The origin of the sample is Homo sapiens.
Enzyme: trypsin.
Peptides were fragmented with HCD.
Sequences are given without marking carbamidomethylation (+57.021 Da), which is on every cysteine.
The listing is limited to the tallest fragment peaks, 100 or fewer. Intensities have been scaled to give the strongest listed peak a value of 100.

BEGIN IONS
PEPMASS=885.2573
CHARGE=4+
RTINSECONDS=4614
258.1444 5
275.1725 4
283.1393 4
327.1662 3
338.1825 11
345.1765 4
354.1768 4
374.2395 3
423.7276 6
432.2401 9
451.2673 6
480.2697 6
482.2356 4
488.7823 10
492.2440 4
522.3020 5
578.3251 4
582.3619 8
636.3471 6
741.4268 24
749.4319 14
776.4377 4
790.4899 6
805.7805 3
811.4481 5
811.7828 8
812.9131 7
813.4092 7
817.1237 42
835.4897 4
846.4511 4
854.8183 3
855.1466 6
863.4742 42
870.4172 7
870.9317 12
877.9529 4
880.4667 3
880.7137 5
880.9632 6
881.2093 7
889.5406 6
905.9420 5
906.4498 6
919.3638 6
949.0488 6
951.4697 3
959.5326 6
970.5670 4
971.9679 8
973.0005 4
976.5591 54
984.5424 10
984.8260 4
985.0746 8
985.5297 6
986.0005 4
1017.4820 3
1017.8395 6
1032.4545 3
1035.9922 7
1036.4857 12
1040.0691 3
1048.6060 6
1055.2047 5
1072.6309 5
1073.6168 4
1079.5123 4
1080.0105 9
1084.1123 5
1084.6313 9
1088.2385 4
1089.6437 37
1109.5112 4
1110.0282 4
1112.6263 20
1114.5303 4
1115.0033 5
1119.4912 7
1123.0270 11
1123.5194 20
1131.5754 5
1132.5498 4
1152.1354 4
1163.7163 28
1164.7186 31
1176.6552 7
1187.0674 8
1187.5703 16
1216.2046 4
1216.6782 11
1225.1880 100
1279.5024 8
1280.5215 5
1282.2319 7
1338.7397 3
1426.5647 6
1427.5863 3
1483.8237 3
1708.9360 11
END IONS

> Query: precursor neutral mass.
It is 3537.000 Da, since (m/z − 1.00728) × 4 gives that value.

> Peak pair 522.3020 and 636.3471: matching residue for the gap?
The two peaks differ by 114.0451; this matches asparagine (N), residue mass 114.0429.

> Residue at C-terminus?
Lysine (K).

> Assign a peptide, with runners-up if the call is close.
TVHLANLNLLPQGAQATSELRQVLTKPQQQIK
Confidence: 98%
Also possible: none

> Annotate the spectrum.
y22 2+ at 1225.1880, b9 at 976.5591, b8 at 863.4742, y22 3+ at 817.1237, b10 at 1089.6437, y10-H2O at 1164.7186, y6 at 741.4268, y20 2+ at 1112.6263, b7 at 749.4319, b3 at 338.1825, y22-NH3 2+ at 1216.6782, b9 2+ at 488.7823, b8 2+ at 432.2401, y21 2+ at 1176.6552, y23 3+ 13C at 855.1466, b9-NH3 at 959.5326, b6 at 636.3471, y13 2+ at 790.4899, y16 2+ at 949.0488, y18 2+ at 1048.6060, b4 at 451.2673, b9-NH3 2+ at 480.2697, b8-NH3 2+ at 423.7276, b5 at 522.3020, y19 2+ at 1084.1123, y8 at 970.5670, b8-NH3 at 846.4511, int(PQG) at 283.1393, int(PQQQ) at 482.2356, int(PQQ) at 354.1768, y23 3+ at 854.8183